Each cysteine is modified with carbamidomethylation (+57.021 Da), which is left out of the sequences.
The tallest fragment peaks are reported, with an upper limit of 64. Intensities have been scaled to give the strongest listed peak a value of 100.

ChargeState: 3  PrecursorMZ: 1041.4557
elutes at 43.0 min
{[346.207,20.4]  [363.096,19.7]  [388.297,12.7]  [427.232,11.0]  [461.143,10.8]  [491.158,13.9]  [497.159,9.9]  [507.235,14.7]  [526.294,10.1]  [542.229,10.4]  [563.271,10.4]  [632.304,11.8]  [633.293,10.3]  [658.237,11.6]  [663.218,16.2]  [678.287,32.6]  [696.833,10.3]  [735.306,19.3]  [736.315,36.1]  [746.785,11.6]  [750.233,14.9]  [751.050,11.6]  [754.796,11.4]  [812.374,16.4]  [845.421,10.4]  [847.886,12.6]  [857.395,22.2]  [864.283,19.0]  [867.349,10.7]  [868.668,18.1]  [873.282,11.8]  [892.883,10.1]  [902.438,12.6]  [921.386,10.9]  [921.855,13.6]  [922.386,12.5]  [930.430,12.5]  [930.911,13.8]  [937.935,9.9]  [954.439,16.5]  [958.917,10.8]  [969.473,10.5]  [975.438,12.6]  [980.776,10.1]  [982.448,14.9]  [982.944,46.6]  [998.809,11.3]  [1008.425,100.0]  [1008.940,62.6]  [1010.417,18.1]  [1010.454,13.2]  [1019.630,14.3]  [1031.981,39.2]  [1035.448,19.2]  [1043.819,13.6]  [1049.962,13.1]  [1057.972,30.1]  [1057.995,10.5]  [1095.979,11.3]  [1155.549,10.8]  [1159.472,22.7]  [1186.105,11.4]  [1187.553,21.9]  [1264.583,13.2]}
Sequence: DSCQGDSGGPVVCNGQLQGVVSWGDGCAQK, 0.99
Error: +5.3 ppm | Intensity explained: 37% | Protein's organism: Homo sapiens | Precursor neutral mass: 3121.345 Da
Peak identities: 1008.43 y9, 1031.98 y19 2+, 678.29 y6, 1159.47 b12, 346.21 y3, 363.10 b3, 735.31 y7, 1035.45 prec-H2O 3+, 864.28 b9, 750.23 b7, 982.45 y18 2+, 491.16 b4, 902.44 y17 2+, 922.39 y8 isotope, 632.30 y12 2+, 427.23 internal GQLQ, 921.39 y8, 563.27 y5, 845.42 y16 2+

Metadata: Species in the dataset: Homo sapiens and Sus scrofa domesticus. Experimental condition: material: bioengineered gastric mucus (organoid air-liquid interface monolayer); strain: gastric organoid. For digestion, trypsin was used. Measurements were performed with Bruker Daltonics timsTOF series as the instrument.